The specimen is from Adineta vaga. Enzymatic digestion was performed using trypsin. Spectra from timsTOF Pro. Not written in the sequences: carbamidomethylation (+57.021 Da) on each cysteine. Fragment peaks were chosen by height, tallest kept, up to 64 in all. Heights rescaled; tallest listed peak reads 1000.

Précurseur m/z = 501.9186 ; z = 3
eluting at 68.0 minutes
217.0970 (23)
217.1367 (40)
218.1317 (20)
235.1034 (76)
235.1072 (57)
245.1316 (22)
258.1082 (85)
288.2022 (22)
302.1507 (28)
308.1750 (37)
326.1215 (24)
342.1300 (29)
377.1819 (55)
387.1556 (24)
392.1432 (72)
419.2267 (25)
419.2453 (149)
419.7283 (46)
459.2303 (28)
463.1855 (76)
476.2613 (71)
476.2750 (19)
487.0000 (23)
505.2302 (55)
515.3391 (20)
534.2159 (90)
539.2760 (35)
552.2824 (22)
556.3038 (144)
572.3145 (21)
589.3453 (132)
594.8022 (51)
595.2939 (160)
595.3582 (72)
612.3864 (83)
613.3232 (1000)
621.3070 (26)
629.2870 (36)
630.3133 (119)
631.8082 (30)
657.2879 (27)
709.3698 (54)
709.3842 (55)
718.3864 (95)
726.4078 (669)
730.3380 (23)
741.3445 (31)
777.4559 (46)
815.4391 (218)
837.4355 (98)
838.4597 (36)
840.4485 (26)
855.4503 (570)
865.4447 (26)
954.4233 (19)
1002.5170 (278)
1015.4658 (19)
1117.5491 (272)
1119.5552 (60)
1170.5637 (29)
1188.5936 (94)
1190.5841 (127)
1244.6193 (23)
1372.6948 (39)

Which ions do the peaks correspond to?
a2 (217.1367), b2 (245.1316), internal AAD (258.1082), y2 (288.2022), internal DFE (392.1432), y7-H2O^2 (419.2267), y3 (419.2453), internal ADFE (463.1855), internal DFEI (505.2302), y4-NH3 (539.2760), y4 (556.3038), y10^2 (594.8022), y5 (613.3232), y11-H2O^2 (621.3070), y11^2 (630.3133), y6-NH3 (709.3842), y6 (726.4078), y7-H2O (837.4355), y7 (855.4503), y8 (1002.5170), y9 (1117.5491), y10-H2O (1170.5637), y10 (1188.5936), y12 (1372.6948)

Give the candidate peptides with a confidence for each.
MLAADFEIGHMLR
ID confidence: very strong, 99%

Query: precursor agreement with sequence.
Against the calculated m/z of 501.9197, the error is -2.3 ppm.

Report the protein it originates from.
Nucleosome assembly protein 1-like 1 (EDS130_LOCUS14280, A0A814G1V0, Adineta ricciae), residues 291 to 303 (not unique: other genes encoding it, 6).